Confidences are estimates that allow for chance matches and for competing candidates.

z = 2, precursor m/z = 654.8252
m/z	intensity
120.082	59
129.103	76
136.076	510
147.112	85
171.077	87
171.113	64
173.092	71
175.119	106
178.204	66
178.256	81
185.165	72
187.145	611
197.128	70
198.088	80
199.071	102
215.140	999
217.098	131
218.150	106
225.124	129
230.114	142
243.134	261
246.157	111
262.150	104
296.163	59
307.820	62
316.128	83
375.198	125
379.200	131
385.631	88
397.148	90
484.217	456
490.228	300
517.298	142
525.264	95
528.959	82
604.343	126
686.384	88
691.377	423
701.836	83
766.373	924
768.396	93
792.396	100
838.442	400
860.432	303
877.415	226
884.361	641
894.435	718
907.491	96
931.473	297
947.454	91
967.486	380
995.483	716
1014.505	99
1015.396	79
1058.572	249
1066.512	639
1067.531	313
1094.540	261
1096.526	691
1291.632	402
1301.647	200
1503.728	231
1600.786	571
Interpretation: ELATQIYDEAR
Chance of being right: 0.99
PTMs: none
Molecular formula: C56H89N15O21
Precursor error: +0.1 ppm
Intensity explained: 39%
Measured neutral mass: 1307.636 Da
Peak assignments: a2 (215.140), y6 (766.373), y7 (894.435), y8 (995.483), y9 (1066.512), Y immonium (136.076), y4 (490.228), b2 (243.134), y7-NH3 (877.415), b2-H2O (225.124), y3 (375.198), y2 (246.157), y1 (175.119), b5-H2O (525.264), b3-H2O (296.163)

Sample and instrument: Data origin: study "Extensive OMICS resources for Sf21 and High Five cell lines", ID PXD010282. Species listed for the study: Spodoptera frugiperda and Trichoplusia ni. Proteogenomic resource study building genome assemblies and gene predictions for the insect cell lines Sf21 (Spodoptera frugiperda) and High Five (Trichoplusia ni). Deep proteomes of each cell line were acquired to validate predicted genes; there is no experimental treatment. Sample details: strain: High Five; material: cells; extract: tryptic peptides, high pH reversed-phase prefractionated; method: MaxQuant Andromeda peak list, HCD FTMS. Digest: trypsin. These are deconvoluted peaks, so an ion of higher charge, the precursor included, can appear at its 1+ m/z.